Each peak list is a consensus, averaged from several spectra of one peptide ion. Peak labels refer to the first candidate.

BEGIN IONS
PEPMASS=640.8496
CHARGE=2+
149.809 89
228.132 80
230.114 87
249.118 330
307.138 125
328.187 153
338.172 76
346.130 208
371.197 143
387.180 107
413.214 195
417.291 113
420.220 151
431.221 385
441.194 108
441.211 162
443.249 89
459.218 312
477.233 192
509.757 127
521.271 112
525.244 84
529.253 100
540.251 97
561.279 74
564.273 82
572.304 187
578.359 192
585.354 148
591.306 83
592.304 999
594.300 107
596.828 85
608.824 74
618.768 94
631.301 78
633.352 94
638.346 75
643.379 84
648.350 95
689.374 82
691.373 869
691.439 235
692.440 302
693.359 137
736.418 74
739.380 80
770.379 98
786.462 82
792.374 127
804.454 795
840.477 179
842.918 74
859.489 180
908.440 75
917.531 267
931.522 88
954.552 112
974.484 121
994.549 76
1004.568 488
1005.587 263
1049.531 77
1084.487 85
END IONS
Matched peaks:
307.14  y2
420.22  y3
521.27  y4
592.30  y5
691.37  y6
804.45  y7
917.53  y8
1004.57  y9
477.23  b4
689.37  b6
786.46  y7-H2O
346.13  b3-H2O
459.22  b4-H2O
572.30  b5-H2O
249.12  a2
1005.59  y9 13C
Ranked matches:
#1 EFSILVATLC(cam)K, confident
Formula: C58H97N13O17S; Calculated mass: 1279.6846 Da; Bond coverage: 8 of 10; Order not fixed by the main ion series: E1-F2, C10-K11

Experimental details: Derived from Zea mays. The peptide ions were fragmented by CID.